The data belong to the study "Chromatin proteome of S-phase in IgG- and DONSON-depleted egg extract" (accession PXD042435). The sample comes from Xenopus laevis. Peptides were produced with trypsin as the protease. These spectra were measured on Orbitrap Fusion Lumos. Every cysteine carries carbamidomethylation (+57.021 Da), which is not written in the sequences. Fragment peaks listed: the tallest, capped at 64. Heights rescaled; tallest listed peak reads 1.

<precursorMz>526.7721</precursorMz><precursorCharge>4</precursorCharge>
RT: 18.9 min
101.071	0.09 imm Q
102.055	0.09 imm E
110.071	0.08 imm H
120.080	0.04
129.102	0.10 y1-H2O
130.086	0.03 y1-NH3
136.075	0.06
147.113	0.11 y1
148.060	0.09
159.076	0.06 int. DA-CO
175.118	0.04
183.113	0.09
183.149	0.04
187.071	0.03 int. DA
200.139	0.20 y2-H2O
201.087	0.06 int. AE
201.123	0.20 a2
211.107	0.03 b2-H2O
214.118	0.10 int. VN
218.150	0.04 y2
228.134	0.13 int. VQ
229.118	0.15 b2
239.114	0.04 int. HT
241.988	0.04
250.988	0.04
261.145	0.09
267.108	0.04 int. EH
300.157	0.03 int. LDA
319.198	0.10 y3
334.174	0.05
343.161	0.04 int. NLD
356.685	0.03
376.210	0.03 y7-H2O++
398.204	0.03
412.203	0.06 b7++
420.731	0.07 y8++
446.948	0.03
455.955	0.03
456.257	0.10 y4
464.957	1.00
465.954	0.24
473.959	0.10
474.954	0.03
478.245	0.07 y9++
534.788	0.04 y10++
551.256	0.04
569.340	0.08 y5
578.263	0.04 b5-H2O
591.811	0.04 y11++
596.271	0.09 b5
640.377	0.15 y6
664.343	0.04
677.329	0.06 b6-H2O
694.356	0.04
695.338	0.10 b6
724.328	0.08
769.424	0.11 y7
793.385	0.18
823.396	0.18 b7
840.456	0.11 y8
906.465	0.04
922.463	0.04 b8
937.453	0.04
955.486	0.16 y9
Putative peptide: VEEHTVQVNLDAEALHTAK
Match confidence: 99%
Alternatives: -
Modifications: none
Elemental formula: C90H146N26O32
Mass error: -0.2 ppm
Matched intensity: 56%
Backbone bonds with an ion: 15 of 18
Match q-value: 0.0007
Neutral mass: 2103.059 Da
Stretches of unproven order: V1-E2, E3-T5